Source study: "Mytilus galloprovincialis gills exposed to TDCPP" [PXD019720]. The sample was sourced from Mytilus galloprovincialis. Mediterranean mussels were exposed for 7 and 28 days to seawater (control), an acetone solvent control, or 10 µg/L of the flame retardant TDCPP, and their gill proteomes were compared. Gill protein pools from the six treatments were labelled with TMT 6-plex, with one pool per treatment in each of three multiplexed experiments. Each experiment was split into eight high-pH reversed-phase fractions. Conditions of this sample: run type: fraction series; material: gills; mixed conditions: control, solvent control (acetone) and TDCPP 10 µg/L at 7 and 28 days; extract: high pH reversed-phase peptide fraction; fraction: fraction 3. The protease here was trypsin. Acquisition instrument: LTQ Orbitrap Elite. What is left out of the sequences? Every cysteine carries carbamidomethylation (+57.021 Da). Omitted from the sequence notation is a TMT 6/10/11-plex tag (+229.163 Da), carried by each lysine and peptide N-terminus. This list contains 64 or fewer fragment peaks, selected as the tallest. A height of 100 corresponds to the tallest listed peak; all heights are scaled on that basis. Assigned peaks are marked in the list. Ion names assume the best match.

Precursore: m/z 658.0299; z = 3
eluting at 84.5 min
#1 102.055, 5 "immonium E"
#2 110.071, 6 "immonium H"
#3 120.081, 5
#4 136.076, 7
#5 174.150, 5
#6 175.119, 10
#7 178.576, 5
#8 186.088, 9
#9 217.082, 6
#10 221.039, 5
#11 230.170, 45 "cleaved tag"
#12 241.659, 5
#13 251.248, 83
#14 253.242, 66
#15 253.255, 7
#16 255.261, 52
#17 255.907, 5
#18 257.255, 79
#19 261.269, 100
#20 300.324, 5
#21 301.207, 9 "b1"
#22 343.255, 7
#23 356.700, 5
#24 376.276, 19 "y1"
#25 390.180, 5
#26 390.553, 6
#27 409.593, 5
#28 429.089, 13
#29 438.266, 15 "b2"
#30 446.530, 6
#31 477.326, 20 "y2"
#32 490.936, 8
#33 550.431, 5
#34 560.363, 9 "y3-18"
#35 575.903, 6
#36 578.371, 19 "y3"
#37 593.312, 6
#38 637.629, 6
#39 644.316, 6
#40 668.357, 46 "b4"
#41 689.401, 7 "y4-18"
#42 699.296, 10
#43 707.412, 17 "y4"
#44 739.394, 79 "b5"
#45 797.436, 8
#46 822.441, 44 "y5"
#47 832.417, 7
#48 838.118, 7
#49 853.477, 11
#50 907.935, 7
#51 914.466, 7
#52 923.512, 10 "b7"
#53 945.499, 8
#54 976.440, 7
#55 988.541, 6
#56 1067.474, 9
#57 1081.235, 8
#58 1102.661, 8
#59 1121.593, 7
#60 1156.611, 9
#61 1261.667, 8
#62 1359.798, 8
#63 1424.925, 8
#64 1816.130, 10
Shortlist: {"AHTEAIANLDETTK": "99%"}
Theoretical neutral mass: 1971.0679 Da; Precursor error: +0.0 ppm; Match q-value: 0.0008; Precursor neutral mass: 1971.068 Da; Residues the ladder does not order: T3-E4, I6-A7, N8-L9